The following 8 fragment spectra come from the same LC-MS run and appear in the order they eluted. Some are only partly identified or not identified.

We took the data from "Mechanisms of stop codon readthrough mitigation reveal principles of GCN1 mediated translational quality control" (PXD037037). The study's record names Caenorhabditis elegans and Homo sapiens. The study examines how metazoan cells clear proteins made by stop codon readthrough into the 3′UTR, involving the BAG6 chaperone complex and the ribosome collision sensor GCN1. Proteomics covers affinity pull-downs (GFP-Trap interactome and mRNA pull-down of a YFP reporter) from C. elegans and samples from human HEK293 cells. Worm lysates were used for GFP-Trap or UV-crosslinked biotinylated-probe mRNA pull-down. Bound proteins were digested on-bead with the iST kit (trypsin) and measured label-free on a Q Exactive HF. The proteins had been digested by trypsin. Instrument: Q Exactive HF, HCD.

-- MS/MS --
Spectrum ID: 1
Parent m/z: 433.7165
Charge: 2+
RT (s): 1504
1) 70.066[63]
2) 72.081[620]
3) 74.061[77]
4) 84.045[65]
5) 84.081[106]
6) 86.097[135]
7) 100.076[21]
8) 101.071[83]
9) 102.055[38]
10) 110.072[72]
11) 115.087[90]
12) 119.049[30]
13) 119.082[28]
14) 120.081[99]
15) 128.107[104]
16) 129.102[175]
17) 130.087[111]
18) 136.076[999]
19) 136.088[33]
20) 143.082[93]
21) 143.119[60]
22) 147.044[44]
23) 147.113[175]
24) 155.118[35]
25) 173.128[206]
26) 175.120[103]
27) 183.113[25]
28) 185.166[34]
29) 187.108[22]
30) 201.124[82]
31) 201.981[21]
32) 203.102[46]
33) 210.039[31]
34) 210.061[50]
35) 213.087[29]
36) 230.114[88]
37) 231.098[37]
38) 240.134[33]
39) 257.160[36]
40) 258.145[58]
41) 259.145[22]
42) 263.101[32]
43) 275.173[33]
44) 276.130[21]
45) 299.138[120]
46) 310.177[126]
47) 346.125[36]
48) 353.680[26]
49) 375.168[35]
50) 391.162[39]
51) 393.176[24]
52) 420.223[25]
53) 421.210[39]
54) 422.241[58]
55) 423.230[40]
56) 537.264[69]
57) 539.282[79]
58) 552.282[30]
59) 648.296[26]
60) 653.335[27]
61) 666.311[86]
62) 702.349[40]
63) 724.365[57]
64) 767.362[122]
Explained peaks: 147.113 -> y1+, 275.173 -> y2+, 422.241 -> y3+, 537.264 -> y4+, 666.311 -> y5+, 767.362 -> y6+, 201.124 -> b2+, 129.102 -> y1-H2O+, 130.087 -> y1-NH3+, 257.160 -> y2-H2O+, 258.145 -> y2-NH3+, 648.296 -> y5-H2O+, 183.113 -> b2-H2O+, 173.128 -> a2+, 346.125 -> int. TEN(deam), 391.162 -> int. N(deam)FQ, 72.081 -> imm. V, 74.061 -> imm. T, 84.045 -> imm. E-H2O, 84.081 -> imm. K-NH3, 101.071 -> imm. Q, 102.055 -> imm. E, 120.081 -> imm. F
Peptide: VTEN(deam)FQK
Chance of being right: 99%

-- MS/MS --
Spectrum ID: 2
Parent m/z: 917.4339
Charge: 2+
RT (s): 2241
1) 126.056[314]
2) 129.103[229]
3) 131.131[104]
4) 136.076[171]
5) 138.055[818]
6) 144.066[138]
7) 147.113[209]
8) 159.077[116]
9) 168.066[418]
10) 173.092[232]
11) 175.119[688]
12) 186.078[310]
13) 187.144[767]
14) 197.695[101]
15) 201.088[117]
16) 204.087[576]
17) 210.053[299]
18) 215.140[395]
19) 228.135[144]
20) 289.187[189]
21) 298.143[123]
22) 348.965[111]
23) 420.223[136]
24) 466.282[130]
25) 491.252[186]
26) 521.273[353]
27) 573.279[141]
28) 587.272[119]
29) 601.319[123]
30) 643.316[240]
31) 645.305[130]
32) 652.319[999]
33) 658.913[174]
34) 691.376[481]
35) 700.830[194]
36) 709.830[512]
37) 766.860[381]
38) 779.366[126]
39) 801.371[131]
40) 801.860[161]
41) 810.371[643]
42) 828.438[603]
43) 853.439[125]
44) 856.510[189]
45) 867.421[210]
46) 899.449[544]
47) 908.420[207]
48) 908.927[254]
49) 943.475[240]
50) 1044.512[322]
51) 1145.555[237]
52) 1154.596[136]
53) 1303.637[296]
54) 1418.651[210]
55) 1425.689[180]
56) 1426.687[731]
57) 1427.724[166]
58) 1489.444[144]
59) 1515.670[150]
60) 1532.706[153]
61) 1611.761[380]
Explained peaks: 175.119 -> y1+, 420.223 -> y4+, 521.273 -> y5+, 691.376 -> y7+, 828.438 -> y8+, 943.475 -> y9+, 1044.512 -> y10+, 1145.555 -> y11+, 573.279 -> y11++, 1303.637 -> y13+, 652.319 -> y13++, 1418.651 -> y14+, 709.830 -> y14++, 1532.706 -> y15+, 766.860 -> y15++, 810.371 -> y16++, 215.140 -> b2+, 643.316 -> y13-H2O++, 700.830 -> y14-H2O++, 1515.670 -> y15-NH3+, 801.371 -> y16-H2O++, 801.860 -> y16-NH3++, 187.144 -> a2+, 908.420 -> parent-H2O++, 908.927 -> parent-NH3++, 159.077 -> int. GT
Peptide: TLSNN(deam)GTTTDHGITSASR
Chance of being right: 99%

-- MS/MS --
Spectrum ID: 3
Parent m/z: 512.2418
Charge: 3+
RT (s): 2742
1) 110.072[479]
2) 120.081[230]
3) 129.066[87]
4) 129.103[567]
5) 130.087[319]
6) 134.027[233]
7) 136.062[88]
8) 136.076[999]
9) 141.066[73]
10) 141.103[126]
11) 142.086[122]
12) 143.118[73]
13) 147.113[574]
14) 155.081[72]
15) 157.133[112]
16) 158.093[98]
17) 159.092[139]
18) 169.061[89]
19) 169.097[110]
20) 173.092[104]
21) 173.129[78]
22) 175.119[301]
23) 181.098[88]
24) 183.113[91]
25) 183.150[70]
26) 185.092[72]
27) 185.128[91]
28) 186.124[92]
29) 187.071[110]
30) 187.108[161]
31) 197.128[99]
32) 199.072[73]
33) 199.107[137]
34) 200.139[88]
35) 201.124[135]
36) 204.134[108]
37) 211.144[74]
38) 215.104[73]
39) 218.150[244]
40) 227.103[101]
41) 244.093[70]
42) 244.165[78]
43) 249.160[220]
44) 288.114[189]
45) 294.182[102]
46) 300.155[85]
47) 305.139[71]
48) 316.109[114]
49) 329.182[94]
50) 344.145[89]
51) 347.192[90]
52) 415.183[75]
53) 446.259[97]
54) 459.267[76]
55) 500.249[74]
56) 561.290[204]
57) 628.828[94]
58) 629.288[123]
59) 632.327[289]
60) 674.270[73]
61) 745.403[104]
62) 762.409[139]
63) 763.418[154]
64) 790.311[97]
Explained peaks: 147.113 -> y1+, 218.150 -> y2+, 347.192 -> y3+, 446.259 -> y4+, 561.290 -> y5+, 632.327 -> y6+, 745.403 -> y7+, 790.311 -> b6+, 129.103 -> y1-H2O+, 130.087 -> y1-NH3+, 200.139 -> y2-H2O+, 201.124 -> y2-NH3+, 329.182 -> y3-H2O+, 300.155 -> int. LAD, 344.145 -> int. DVE, 415.183 -> int. ADVE
Peptide: KQ(deam)DQEC(cam)LADVEAK
Chance of being right: 50%
Also possible: KQDQ(deam)EC(cam)LADVEAK, probability 25%; KQDQEC(cam)LADVEAK at M+1, probability 15%

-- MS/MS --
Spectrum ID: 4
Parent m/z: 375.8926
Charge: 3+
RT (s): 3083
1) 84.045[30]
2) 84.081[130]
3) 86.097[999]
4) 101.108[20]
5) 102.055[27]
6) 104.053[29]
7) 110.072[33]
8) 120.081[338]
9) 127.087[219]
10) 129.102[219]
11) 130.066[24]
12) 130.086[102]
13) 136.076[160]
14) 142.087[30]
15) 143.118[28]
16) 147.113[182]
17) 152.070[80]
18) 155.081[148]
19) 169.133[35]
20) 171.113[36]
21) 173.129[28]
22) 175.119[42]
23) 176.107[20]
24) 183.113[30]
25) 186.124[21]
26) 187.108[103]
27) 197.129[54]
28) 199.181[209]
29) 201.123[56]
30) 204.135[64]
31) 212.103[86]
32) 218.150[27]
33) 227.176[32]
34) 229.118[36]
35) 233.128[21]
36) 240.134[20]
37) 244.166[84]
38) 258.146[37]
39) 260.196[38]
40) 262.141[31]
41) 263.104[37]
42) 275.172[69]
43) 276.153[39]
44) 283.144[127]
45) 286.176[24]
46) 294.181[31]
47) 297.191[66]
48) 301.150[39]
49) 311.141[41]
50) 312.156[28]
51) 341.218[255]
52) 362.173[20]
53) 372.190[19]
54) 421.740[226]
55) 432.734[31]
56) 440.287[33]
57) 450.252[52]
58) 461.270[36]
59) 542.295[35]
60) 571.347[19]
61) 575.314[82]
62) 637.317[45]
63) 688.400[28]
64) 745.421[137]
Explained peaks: 147.113 -> y1+, 204.135 -> y2+, 275.172 -> y3+, 461.270 -> y4+, 575.314 -> y5+, 688.400 -> y6+, 745.421 -> y7+, 421.740 -> y8++, 450.252 -> y9++, 227.176 -> b2+, 129.102 -> y1-H2O+, 130.086 -> y1-NH3+, 186.124 -> y2-H2O+, 187.108 -> y2-NH3+, 258.146 -> y3-NH3+, 199.181 -> a2+, 127.087 -> int. GP-CO, 143.118 -> int. LG-CO, 155.081 -> int. GP, 171.113 -> int. LG, 212.103 -> int. GPG, 301.150 -> int. NK(cm), 372.190 -> int. NK(cm)A, 84.081 -> imm. K-NH3, 86.097 -> imm. L/I, 101.108 -> imm. K
Peptide: ILGPGLNK(cm)AGK
Chance of being right: 75%

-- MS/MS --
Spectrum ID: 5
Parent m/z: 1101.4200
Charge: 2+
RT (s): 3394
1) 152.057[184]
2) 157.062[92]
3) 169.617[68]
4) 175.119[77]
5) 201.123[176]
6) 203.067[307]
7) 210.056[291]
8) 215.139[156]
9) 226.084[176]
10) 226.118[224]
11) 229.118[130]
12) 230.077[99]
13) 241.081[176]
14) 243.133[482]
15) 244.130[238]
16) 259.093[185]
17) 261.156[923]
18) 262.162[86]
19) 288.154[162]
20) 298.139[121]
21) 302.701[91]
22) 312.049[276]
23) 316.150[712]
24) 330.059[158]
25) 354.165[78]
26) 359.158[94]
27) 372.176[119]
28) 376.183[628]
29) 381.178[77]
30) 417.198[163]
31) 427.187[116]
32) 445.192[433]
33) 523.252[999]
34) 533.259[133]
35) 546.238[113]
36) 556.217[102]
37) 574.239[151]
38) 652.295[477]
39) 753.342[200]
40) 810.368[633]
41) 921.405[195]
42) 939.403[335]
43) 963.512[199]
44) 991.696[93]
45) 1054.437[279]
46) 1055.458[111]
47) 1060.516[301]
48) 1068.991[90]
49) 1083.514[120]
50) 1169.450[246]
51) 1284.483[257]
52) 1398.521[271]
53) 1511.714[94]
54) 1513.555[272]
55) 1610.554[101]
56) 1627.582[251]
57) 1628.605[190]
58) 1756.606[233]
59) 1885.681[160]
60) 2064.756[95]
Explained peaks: 261.156 -> y2+, 376.183 -> y3+, 523.252 -> y4+, 652.295 -> y5+, 753.342 -> y6+, 810.368 -> y7+, 939.403 -> y8+, 1054.437 -> y9+, 1169.450 -> y10+, 1284.483 -> y11+, 1398.521 -> y12+, 1513.555 -> y13+, 1627.582 -> y14+, 1885.681 -> y16+, 203.067 -> b2+, 316.150 -> b3+, 445.192 -> b4+, 574.239 -> b5+, 244.130 -> y2-NH3+, 359.158 -> y3-NH3+, 921.405 -> y8-H2O+, 1610.554 -> y14-NH3+, 298.139 -> b3-H2O+, 427.187 -> b4-H2O+, 556.217 -> b5-H2O+, 288.154 -> a3+, 417.198 -> a4+, 546.238 -> a5+, 201.123 -> int. DL-CO, 215.139 -> int. LE-CO, 229.118 -> int. DL, 230.077 -> int. ND, 241.081 -> int. EE-H2O, 243.133 -> int. LE, 259.093 -> int. EE, 354.165 -> int. LEE-H2O, 372.176 -> int. LEE
Peptide: SDLEENDNDDDEGTEFDNK at M+1
Chance of being right: 99%

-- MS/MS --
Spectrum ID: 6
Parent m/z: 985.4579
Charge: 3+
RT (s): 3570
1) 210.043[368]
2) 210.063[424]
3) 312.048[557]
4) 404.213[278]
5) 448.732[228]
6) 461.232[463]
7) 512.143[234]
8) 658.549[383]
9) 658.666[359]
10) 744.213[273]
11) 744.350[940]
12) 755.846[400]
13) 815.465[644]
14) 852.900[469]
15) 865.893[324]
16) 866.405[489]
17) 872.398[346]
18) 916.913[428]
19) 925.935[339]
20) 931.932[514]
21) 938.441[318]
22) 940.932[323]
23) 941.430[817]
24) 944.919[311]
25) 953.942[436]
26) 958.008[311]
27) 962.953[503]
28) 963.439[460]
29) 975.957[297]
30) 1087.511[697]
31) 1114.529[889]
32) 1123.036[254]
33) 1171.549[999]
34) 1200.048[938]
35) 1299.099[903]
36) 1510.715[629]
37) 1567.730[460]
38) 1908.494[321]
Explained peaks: 404.213 -> y4+, 461.232 -> y5+, 744.350 -> y8+, 1114.529 -> y12+, 1510.715 -> y16+, 755.846 -> y16++, 1567.730 -> y17+, 852.900 -> y18++, 1087.511 -> y23++, 1123.036 -> y24++, 1171.549 -> y25++, 1200.048 -> y26++, 1299.099 -> y28++
Peptide: GDQGPTGPAGQNGLHGPP(ox)GEP(ox)GTVGPEGP(ox)SGK
Chance of being right: 35%

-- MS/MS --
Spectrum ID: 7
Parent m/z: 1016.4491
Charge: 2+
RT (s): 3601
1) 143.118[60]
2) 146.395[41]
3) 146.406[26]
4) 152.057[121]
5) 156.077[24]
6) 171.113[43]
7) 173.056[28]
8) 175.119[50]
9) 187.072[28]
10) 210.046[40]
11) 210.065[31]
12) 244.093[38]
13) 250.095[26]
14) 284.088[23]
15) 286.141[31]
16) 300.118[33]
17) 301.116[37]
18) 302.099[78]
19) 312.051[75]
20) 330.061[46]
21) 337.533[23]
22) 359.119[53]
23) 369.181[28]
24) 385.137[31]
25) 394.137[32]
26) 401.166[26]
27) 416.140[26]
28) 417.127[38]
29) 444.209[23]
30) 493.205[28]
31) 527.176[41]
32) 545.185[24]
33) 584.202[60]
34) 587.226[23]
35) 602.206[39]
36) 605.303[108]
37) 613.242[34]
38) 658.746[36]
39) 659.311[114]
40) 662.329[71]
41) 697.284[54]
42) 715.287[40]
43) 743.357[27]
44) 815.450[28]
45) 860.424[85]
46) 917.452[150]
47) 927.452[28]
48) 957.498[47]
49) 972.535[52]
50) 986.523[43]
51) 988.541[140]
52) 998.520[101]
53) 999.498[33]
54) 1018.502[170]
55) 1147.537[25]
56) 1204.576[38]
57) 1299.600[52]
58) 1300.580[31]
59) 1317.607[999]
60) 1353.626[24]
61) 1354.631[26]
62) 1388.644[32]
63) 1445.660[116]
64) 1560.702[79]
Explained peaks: 175.119 -> y1+, 605.303 -> y5+, 662.329 -> y6+, 860.424 -> y8+, 917.452 -> y9+, 1018.502 -> y10+, 1147.537 -> y11+, 1204.576 -> y12+, 1317.607 -> y13+, 659.311 -> y13++, 1388.644 -> y14+, 1445.660 -> y15+, 1560.702 -> y16+, 171.113 -> b2+, 286.141 -> b3+, 587.226 -> b6+, 715.287 -> b8+, 1299.600 -> y13-H2O+, 1300.580 -> y13-NH3+, 697.284 -> b8-H2O+, 143.118 -> a2+, 173.056 -> int. DG, 187.072 -> int. GE, 244.093 -> int. DGA, 284.088 -> int. DGE-H2O, 300.118 -> int. P(ox)GE, 302.099 -> int. DGE, 359.119 -> int. GEDG, 401.166 -> int. P(ox)GET, 417.127 -> int. DGED
Peptide: GIDGEDGAP(ox)GETGPTGPP(ox)GYR
Chance of being right: 70%

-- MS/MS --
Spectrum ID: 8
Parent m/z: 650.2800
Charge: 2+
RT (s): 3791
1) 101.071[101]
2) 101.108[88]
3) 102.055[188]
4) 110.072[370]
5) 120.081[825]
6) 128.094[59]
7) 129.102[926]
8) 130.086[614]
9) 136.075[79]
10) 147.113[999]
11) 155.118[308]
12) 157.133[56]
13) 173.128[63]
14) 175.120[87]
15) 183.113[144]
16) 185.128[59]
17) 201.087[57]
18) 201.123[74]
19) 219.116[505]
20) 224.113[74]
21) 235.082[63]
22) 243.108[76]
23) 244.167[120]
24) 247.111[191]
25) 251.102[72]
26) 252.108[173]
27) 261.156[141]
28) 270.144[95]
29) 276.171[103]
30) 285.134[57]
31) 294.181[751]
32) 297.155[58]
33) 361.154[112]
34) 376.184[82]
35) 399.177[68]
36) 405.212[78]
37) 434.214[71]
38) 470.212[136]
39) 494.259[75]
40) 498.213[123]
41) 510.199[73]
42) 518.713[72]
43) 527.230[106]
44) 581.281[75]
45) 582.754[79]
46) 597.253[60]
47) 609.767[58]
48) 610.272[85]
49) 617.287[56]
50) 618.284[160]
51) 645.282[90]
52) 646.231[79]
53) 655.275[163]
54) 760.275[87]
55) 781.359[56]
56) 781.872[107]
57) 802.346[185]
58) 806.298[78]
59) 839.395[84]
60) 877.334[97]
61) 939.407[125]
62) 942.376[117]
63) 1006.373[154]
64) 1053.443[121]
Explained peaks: none made
Peptide: no confident match